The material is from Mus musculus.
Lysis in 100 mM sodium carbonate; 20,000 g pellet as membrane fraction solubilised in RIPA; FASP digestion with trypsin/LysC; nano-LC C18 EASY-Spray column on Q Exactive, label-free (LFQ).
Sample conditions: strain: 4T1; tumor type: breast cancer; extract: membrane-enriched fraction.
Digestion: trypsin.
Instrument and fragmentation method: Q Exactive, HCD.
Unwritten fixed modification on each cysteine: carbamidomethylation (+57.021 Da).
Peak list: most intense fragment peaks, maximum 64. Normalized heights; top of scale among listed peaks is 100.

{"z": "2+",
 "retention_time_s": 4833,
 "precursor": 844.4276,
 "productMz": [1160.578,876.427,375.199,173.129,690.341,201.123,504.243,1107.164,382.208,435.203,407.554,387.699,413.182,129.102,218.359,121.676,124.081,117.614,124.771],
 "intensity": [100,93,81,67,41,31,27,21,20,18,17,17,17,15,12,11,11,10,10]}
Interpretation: SLAGAQGNLWSVEGGNK
Confidence: very likely
Modifications: none
Formula: C72H114N22O25
Theoretical neutral mass: 1686.8325 Da
Precursor error: +4.8 ppm
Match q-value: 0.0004
Source protein: Prenylcysteine oxidase 1-like (Pcyox1l, Q8C7K6)
Precursor neutral mass: 1686.841 Da
Order not shown by the fragments: S1-L2, A3-Q6, G7-L9, S11-V12, G14-K17
Interpreted peaks:
mz,ion
1160.578,y11
876.427,y8
375.199,y4
173.129,a2
690.341,y7
201.123,b2
504.243,y5
382.208,b5-H2O
129.102,y1-H2O